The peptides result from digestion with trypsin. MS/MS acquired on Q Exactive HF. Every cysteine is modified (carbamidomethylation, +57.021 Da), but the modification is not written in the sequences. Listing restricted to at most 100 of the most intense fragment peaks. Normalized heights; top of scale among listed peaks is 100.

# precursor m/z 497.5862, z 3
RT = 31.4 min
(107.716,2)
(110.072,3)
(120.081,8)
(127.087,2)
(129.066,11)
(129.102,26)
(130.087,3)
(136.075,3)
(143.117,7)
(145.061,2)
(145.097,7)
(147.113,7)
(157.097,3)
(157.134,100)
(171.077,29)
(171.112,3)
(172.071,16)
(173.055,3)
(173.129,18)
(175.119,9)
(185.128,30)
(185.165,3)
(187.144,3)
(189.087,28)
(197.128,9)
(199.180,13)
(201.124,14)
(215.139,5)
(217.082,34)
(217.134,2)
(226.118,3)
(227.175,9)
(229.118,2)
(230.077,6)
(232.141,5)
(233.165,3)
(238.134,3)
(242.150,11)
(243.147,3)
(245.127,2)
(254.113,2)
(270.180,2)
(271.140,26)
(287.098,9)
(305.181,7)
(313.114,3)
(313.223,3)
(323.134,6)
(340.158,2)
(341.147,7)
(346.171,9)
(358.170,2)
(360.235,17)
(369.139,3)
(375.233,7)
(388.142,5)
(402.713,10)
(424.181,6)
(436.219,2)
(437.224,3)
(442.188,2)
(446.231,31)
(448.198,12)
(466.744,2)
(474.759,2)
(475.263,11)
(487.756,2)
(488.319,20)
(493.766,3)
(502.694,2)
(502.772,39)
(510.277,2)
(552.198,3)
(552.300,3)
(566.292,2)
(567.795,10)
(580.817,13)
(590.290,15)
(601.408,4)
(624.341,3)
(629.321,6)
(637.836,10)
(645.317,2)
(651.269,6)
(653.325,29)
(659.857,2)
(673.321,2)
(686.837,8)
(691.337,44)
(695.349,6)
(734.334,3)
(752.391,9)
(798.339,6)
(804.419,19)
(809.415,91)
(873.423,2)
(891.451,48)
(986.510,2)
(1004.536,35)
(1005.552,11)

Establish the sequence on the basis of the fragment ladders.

A precursor at m/z 497.5862 with charge 3+ means a neutral mass of 1489.737 Da.

y series, reading in from the C-terminus, initial value water plus a proton (19.018):
y1 175.119: +156.101 = R
y2 232.141: +57.022 = G
y3 360.235: +128.094 = K
y4 475.263: +115.028 = D
y5 590.290: +115.027 = D
y6 691.337: +101.047 = T
y7 804.419: +113.082 = L/I
y8 891.451: +87.032 = S
y9 1004.536: +113.085 = L/I
Spacing between the final y ion and MH+: 486.21 = an unresolved gap

b fragments, read from the N-terminus, starting with one proton (1.007):
b2 217.082: +216.075 = a mass that would fit D + T, or E + S
b4 388.142: +171.060 = a mass that would fit G + N

From b 388.142, y 1004.536 and the neutral mass: 99.07 = V

Sequence with mass gaps: (216.075 Da)(171.060 Da)VLSLTDDKGR. Each L may be isoleucine.

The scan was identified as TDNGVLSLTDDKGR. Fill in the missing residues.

TD weighs 216.075, for the gap of 216.075.
NG weighs 171.064, for the gap of 171.060.
Whole peptide: calculated 1489.737 Da, measured 1489.737.

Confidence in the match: very strong, 99%
Marked peaks: 891.451 -> y8, 691.337 -> y6, 502.772 -> y9++, 1004.536 -> y9, 217.082 -> b2, 446.231 -> y8++, 189.087 -> a2, 271.140 -> int(NGV), 804.419 -> y7, 360.235 -> y3, 590.290 -> y5, 580.817 -> y11++, 475.263 -> y4, 402.713 -> y7++, 637.836 -> y12++, 175.119 -> y1, 287.098 -> int(DNG), 346.171 -> y6++, 686.837 -> y13-NH3++, 629.321 -> y12-NH3++, 695.349 -> y13++, 388.142 -> b4, 232.141 -> y2, 552.300 -> y10++, 313.114 -> b3-H2O, 238.134 -> y4++, 437.224 -> y8-H2O++, 493.766 -> y9-H2O++, 270.180 -> int(GVL), 673.321 -> y6-H2O